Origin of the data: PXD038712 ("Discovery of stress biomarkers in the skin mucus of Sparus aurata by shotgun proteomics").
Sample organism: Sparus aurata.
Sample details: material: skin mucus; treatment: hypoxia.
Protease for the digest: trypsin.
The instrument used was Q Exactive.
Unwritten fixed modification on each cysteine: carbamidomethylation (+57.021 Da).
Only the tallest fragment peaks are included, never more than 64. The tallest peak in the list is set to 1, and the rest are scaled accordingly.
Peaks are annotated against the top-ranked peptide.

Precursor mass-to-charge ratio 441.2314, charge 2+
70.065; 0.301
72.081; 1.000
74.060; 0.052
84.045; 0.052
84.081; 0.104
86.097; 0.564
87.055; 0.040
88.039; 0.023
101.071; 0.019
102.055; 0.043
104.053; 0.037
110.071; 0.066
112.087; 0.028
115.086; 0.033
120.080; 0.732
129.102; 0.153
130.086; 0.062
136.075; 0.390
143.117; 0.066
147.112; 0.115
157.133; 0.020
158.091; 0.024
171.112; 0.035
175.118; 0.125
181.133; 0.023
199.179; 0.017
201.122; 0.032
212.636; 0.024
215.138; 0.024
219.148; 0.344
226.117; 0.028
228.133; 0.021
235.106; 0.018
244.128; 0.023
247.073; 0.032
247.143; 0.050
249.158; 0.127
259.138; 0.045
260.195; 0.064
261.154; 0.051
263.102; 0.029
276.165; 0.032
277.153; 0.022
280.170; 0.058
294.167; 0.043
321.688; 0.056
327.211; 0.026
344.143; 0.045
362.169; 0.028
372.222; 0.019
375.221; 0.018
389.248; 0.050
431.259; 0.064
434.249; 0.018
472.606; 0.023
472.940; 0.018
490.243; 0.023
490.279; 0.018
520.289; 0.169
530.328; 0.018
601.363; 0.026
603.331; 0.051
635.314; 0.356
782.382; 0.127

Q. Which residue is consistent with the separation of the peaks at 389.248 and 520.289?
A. Observed difference: 131.041. Matching residue: methionine (M). Residue mass: 131.040.

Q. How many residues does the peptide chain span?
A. Length: 7 residues.

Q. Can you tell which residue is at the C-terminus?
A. Arginine, i.e. R.

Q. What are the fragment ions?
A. y1 +R at 175.118, y2 +T at 276.165, y3 +L at 389.248, y4 +M at 520.289, y5 +D at 635.314, y6 +F at 782.382, b2 +VF at 247.143, b3 +D at 362.169, y1-NH3 at 158.091, y2-NH3 at 259.138, y3-NH3 at 372.222, a2 at 219.148, LT internal at 215.138, FD-CO internal at 235.106, DM internal at 247.073, FD internal at 263.102, imm. V at 72.081, imm. T at 74.060, imm. L/I at 86.097, imm. D at 88.039, imm. M at 104.053, imm. R-NH3 at 112.087, imm. F at 120.080

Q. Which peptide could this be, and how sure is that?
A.
1. VFDMLTR 99%
Probably mixed in: GIRYPMAVGLNK [z=3] - y1 at 147.112, b2 at 171.112, y2 at 261.154, b3 at 327.211, y4 at 431.259, y5 at 530.328, y6 at 601.363